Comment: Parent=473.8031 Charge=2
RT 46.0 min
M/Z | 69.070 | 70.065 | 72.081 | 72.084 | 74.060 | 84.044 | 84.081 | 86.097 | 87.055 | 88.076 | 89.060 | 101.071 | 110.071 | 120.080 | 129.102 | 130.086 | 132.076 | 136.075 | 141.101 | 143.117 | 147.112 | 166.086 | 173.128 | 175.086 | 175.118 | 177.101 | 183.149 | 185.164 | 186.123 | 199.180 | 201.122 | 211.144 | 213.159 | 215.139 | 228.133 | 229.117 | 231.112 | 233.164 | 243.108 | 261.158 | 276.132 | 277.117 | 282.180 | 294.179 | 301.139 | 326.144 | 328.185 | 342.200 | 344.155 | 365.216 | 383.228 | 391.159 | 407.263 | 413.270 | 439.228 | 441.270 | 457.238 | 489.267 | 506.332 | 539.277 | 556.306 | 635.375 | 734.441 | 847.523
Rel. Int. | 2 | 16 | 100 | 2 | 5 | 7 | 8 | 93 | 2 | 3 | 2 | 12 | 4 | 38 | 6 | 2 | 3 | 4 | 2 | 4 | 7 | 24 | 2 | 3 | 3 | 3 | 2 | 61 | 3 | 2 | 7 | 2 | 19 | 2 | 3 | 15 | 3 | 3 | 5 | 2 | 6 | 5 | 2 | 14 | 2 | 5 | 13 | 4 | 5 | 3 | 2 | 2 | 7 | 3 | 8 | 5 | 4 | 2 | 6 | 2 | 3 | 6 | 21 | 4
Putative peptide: VIVEVLFK
Probability correct: 99%
PTMs: none
Chemical formula: C47H79N9O11
Intensity explained: 72%
Observed mass: 945.592 Da
Residues the ladder does not order: none
Peak annotations: immonium V = 72.081, immonium E-H2O = 84.044, immonium K-NH3 = 84.081, immonium L/I = 86.097, immonium F = 120.080, y1-H2O = 129.102, y1-NH3 = 130.086, y1 = 147.112, a2 = 185.164, int VE-CO = 201.122, b2 = 213.159, int VE = 229.117, int LF-CO = 233.164, int LF = 261.158, y2 = 294.179, int VEV = 328.185, int IVE = 342.200, y3 = 407.263, b4 = 441.270, int EVLF = 489.267, y4 = 506.332, y5 = 635.375, y6 = 734.441, y7 = 847.523

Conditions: Runs compare knockout and wild-type samples across two acquisition batches. The later batch pairs liver and lung samples from individual knockout and wild-type animals; the earlier batch splits samples into H and L groups. The sample: material: liver. Proteolytic enzyme: trypsin. Ions fragmented via HCD.